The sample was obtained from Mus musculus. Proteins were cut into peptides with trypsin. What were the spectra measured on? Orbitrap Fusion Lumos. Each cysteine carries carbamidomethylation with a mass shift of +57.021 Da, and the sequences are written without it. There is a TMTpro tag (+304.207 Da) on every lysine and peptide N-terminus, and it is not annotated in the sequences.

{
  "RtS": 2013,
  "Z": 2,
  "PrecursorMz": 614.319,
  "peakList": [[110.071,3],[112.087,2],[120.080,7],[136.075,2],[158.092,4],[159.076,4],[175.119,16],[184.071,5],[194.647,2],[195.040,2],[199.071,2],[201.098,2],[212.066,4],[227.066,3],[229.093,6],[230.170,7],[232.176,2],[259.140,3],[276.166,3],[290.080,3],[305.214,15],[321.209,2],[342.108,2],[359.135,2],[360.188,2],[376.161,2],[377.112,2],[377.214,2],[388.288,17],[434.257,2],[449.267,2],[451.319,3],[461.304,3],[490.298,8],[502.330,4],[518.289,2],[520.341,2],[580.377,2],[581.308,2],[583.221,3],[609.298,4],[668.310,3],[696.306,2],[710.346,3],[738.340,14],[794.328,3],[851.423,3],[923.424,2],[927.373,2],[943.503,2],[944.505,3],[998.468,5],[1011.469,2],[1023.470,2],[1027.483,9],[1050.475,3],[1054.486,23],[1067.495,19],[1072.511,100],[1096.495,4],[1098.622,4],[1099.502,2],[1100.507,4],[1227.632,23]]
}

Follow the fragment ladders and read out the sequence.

The precursor ion (m/z 614.319, charge 2+) has a neutral mass of 1226.623 Da.

y ladder as read from the C-terminus, with water plus a proton (19.018) as the base:
y1 175.119: +156.101 = R
y2 276.166: +101.047 = T
y3 377.214: +101.048 = T
y4 490.298: +113.084 = L/I
Spacing between the final y ion and MH+: 737.33 = an unassigned stretch

For the b series, read from the N-terminus and start from a proton (1.007):
b2 449.267: +448.260 = a gap that could be G + S, after taking off the terminal +304.21
b3 609.298: +160.031 = C(+57.02)
b4 738.340: +129.042 = E
b5 851.423: +113.083 = L/I
The last b ion falls 358.20 short of MH+ minus water, which corresponds to an unassigned stretch

Combined: [448.260]CELTTR. These steps give only the mass of each gap. L stands for leucine or isoleucine, which have the same mass.

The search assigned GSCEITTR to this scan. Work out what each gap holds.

Gap 448.260 -> [TMTpro]-GS (448.261)
Peptide mass: 1226.625 Da (calculated).

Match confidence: 99%
Ions assigned: R-NH3 immonium (112.087) | y1-NH3 (158.092) | y1 (175.119) | y2-NH3 (259.140) | y2 (276.166) | intact tag (305.214) | y3-NH3 (360.188) | y3 (377.214) | b2 (449.267) | y4 (490.298) | a3 (581.308) | b3 (609.298) | a4 (710.346) | b4 (738.340) | b5 (851.423) | prec (1227.632)